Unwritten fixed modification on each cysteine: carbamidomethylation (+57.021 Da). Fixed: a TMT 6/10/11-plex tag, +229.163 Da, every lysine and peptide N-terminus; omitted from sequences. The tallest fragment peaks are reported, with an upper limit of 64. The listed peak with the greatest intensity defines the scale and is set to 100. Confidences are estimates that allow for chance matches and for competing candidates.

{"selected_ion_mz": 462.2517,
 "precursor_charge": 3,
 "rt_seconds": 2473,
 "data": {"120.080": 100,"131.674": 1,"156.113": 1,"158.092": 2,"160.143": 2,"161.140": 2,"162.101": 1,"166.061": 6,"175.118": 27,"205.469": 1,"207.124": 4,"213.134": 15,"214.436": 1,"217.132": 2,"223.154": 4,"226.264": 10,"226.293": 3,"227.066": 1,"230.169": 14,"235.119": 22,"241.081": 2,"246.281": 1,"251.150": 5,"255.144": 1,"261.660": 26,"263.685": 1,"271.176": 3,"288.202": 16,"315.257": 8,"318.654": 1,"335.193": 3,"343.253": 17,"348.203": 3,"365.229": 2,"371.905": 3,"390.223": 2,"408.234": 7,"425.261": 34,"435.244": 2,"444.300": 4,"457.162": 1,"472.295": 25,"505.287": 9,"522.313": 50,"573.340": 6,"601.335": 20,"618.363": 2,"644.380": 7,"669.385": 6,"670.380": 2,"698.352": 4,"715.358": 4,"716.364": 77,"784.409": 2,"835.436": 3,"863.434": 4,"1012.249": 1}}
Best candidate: IEEDFPHIR
Match probability: 0.99
Chemical formula: C60[13C]4H98N15[15N]O18; Error: -1.2 ppm; Bonds covered: 8 of 8; Species: Homo sapiens; Measured neutral mass: 1383.733 Da; Order not shown by the fragments: none
Marked peaks:
m/z 120.080: imm. F
m/z 158.092: y(1)-NH3+
m/z 175.118: y(1)+
m/z 207.124: int PH-CO
m/z 213.134: y(3)++
m/z 223.154: int HI-CO
m/z 230.169: intact tag
m/z 235.119: int PH
m/z 251.150: int HI
m/z 261.660: y(4)++
m/z 271.176: y(2)-NH3+
m/z 288.202: y(2)+
m/z 315.257: a(1)+
m/z 335.193: y(5)++
m/z 343.253: b(1)+
m/z 348.203: int PHI
m/z 408.234: y(3)-NH3+
m/z 425.261: y(3)+
m/z 444.300: a(2)+
m/z 472.295: b(2)+
m/z 505.287: y(4)-NH3+
m/z 522.313: y(4)+
m/z 573.340: a(3)+
m/z 601.335: b(3)+
m/z 669.385: y(5)+
m/z 698.352: b(4)-H2O+
m/z 716.364: b(4)+
m/z 784.409: y(6)+
m/z 835.436: a(5)+
m/z 863.434: b(5)+

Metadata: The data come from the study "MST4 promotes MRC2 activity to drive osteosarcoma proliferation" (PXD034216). Biological source: Homo sapiens. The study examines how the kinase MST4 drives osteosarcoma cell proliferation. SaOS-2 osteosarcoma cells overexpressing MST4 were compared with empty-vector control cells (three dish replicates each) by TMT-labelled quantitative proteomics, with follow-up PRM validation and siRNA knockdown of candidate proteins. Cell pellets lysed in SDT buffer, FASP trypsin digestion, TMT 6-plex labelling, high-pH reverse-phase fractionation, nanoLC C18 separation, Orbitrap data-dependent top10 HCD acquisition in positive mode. Recorded for this sample: strain: SaOS-2; material: osteosarcoma cells; tmt mix: MST4 overexpression and empty vector control, three replicates each. Protein cleavage by trypsin. Instrument = Orbitrap Fusion; fragmentation = HCD.